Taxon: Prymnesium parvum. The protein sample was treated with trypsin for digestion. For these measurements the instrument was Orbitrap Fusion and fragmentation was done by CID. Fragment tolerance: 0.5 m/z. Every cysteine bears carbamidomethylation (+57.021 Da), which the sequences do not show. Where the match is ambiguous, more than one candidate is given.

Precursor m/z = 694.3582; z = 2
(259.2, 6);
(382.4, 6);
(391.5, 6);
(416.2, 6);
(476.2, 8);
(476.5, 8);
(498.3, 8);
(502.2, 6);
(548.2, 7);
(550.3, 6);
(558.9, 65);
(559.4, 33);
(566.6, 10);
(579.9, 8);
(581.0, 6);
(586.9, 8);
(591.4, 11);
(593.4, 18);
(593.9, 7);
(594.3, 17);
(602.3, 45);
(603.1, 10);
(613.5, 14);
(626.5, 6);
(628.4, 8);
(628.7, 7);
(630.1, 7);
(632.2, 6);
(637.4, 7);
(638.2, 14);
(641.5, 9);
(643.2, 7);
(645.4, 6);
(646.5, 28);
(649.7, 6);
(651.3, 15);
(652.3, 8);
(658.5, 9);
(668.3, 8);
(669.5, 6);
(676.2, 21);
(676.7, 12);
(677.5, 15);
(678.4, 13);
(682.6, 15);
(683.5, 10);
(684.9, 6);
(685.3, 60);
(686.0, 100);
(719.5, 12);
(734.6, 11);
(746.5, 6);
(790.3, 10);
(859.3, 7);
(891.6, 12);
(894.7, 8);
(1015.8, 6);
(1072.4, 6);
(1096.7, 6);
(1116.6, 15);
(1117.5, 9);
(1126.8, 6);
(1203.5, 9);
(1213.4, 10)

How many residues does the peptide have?
Number of residues: 13.

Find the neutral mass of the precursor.
The expression (m/z − 1.00728) × 2 evaluates to 1386.702 Da.

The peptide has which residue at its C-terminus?
Arginine, R.

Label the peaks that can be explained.
558.9 y10++
685.3 p-H2O++
602.3 y11++
651.3 b7-H2O
1116.6 y10
638.2 y12++
719.5 y6
891.6 y8
591.4 y5
790.3 y7
1117.5 y10 iso1
1203.5 y11
476.2 y4
1126.8 b11

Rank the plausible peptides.
IASPQTAQDTLSR (99%)

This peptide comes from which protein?
EF-hand domain-containing protein (AB1Y20_004026, A0AB34J911), residues 34 to 46; it is shared, with other genes numbering 1.

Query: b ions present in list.
b11.

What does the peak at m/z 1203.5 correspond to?
At m/z 1203.5 the ion is y11, which denotes the last 11 residues (SPQTAQDTLSR), charge 1+.